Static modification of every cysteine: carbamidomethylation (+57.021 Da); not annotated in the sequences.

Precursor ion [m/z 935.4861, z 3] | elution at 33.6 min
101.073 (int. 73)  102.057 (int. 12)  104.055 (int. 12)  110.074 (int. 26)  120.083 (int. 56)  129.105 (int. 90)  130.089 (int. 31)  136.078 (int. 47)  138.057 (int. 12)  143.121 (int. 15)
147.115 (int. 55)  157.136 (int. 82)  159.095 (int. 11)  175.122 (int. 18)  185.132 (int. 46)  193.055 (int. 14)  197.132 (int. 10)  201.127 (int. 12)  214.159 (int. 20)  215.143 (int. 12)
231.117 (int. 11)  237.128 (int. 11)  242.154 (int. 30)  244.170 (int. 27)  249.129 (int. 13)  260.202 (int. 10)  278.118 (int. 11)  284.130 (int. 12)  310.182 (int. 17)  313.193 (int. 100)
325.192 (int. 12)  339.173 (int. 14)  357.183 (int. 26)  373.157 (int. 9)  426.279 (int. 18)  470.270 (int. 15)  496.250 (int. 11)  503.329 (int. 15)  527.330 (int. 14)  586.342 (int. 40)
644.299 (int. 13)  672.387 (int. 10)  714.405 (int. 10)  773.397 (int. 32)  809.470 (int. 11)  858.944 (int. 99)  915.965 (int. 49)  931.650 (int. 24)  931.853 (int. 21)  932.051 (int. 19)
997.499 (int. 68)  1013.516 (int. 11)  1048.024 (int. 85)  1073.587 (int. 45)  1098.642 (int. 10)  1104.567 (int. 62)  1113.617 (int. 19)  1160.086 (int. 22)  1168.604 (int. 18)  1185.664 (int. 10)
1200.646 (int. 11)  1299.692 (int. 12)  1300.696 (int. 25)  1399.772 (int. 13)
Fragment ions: 101.073 (Q immonium) | 102.057 (E immonium) | 104.055 (M immonium) | 129.105 (a1) | 130.089 (y1-NH3) | 136.078 (Y immonium) | 147.115 (y1) | 157.136 (AI-CO internal) | 185.132 (AI internal) | 197.132 (LT-H2O internal) | 214.159 (IQ-CO internal) | 215.143 (LT internal) | 242.154 (IQ internal) | 260.202 (y2) | 278.118 (YN internal) | 313.193 (AIQ internal) | 426.279 (AIQL internal) | 503.329 (y5) | 644.299 (PDESSK internal) | 858.944 (y16(2+)) | 915.965 (y17(2+)) | 997.499 (y18(2+)) | 1048.024 (y19(2+)) | 1073.587 (y10) | 1104.567 (y20(2+)) | 1160.086 (y21-NH3(2+)) | 1168.604 (y21(2+))
What it could be:
  [Carbamyl]-IKAIQLTYNPDESSKPNMIDAATLK (0.85)
Modifications: carbamylation on the N-terminus
Formula: C122H202N32O41S
Calculated monoisotopic mass: 2803.4426 Da
Precursor error: -2.2 ppm
Explained intensity: 64%
Cleavages seen: 10 of 24
Protein: Fibrinogen gamma chain (FGG, P02679)
Protein positions: 87-111
Measured neutral mass: 2803.436 Da

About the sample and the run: Source species: Homo sapiens. Fragmentation was carried out by HCD.